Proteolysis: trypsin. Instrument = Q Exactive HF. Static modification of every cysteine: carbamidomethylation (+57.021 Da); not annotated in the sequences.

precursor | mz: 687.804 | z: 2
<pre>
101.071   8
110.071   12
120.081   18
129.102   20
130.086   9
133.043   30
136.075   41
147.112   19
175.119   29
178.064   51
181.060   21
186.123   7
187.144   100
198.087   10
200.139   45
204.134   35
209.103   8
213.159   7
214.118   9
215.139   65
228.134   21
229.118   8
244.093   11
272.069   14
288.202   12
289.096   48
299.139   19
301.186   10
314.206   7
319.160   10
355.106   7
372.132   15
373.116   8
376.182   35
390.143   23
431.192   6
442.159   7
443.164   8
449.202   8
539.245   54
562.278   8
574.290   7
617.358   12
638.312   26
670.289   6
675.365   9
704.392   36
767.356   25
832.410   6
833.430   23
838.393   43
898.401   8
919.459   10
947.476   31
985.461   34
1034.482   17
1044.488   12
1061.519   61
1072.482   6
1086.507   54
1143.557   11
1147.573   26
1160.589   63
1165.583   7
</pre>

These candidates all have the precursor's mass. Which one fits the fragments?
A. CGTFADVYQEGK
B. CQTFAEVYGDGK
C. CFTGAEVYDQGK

Option: B; peptide: CQTFAEVYGDGK.

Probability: 99%
Matched peaks: 147.112 -> y1; 204.134 -> y2; 319.160 -> y3; 376.182 -> y4; 539.245 -> y5; 638.312 -> y6; 767.356 -> y7; 838.393 -> y8; 985.461 -> y9; 1086.507 -> y10; 289.096 -> b2; 390.143 -> b3; 129.102 -> y1-H2O; 130.086 -> y1-NH3; 186.123 -> y2-H2O; 272.069 -> b2-NH3; 372.132 -> b3-H2O; 373.116 -> b3-NH3; 133.043 -> a1; 449.202 -> internal TFAE; 101.071 -> imm(Q); 120.081 -> imm(F); 136.075 -> imm(Y)